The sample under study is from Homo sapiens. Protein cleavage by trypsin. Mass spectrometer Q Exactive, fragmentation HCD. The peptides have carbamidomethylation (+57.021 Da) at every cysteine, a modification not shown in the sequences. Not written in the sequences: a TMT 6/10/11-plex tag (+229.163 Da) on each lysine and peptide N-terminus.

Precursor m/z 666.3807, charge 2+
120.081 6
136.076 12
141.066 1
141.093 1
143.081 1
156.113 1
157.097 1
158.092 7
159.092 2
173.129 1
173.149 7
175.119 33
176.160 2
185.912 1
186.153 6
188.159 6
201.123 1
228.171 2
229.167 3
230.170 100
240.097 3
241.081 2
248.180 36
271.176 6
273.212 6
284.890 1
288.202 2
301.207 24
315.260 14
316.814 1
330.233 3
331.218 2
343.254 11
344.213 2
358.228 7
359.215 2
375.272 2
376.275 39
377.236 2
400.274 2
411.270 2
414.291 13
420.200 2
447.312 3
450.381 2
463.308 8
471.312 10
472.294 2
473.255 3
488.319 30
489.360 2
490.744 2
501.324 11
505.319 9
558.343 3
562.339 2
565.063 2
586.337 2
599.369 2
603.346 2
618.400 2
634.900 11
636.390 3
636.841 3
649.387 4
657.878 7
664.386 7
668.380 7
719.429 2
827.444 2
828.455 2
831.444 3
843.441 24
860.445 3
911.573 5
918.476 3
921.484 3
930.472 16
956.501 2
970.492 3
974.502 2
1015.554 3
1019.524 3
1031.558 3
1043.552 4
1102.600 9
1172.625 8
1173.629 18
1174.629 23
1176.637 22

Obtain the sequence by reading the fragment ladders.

Precursor: m/z 666.3807; charge: 2+; neutral mass: 1330.747 Da.

y ladder, read from the C-terminal end, beginning with water plus a proton (19.018):
y1 376.275: +357.257 = K(+229.16)
y2 505.319: +129.044 = E
y3 668.380: +163.061 = Y
y4 831.444: +163.064 = Y
y5 918.476: +87.032 = S
y6 1031.558: +113.082 = L/I
Going from the last y ion to the whole peptide (MH+): 300.20 = A with the terminal +229.16

b series (read from the N-terminus; start 1.007, a proton):
b1 301.207: +300.200 = A with the terminal +229.16
b2 414.291: +113.084 = L/I
b3 501.324: +87.033 = S
b4 664.386: +163.062 = Y
b5 827.444: +163.058 = Y
MH+ less water exceeds the last b ion by 486.30, corresponding to perhaps E + K(+229.16) (order unknown)

Matched to ALSYYEK, 1330.754 Da calc. The ladders do not distinguish L from I.

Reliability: 90%
Interpreted peaks: 136.076: Y immonium; 230.170: cleaved tag; 273.212: a1; 301.207: b1; 376.275: y1; 414.291: b2; 501.324: b3; 505.319: y2; 636.390: a4; 664.386: b4; 668.380: y3; 827.444: b5; 828.455: b5 13C; 831.444: y4; 918.476: y5; 1031.558: y6